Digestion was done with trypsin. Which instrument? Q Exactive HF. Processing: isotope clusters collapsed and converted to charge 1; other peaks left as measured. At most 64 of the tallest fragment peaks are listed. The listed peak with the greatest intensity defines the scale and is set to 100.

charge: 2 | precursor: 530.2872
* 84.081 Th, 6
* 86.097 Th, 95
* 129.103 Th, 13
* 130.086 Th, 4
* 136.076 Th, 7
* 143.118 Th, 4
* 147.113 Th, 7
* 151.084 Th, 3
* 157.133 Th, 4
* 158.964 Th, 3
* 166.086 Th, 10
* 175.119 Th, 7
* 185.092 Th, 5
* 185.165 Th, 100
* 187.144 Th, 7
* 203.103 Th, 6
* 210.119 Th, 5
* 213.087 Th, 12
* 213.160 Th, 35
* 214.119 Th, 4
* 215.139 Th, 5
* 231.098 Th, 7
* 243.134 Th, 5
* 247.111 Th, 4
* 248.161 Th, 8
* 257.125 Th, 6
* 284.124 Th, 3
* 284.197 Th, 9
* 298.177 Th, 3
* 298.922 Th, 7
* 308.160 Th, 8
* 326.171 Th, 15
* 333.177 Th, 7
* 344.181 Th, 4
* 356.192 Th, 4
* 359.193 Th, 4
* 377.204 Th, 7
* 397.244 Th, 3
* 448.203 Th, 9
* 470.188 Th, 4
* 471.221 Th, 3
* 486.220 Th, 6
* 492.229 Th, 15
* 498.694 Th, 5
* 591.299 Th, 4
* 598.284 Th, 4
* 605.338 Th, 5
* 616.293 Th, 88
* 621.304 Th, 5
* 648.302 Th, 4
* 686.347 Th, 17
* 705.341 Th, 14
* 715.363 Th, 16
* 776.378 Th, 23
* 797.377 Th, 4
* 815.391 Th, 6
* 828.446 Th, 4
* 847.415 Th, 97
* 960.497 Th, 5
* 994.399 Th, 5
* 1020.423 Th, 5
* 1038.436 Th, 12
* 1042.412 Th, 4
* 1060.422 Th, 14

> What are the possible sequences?
VIAANVDETK, probability 0.99

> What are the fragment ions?
84.081 [K-NH3 immonium], 86.097 [L/I immonium], 129.103 [y1-H2O], 130.086 [y1-NH3], 147.113 [y1], 185.165 [a2], 203.103 [int ET-CO], 213.087 [int ET-H2O], 213.160 [b2], 214.119 [int NV], 231.098 [int ET], 248.161 [y2], 257.125 [int AAN], 284.197 [b3], 356.192 [int AANV], 359.193 [y3-H2O], 377.204 [y3], 492.229 [y4], 591.299 [y5], 705.341 [y6], 776.378 [y7], 847.415 [y8], 960.497 [y9]

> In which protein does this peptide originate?
ABC uptake transporter, substrate-binding protein (NVIE_024150, A0A060HND3), residues 266 to 275.

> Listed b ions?
b2 and b3.

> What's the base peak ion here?
Peak at m/z 185.165, assigned a2: the first 2 residues (VI), charge 1+, minus CO.

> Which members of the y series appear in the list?
y1, y2, y3, y4, y5, y6, y7, y8 and y9.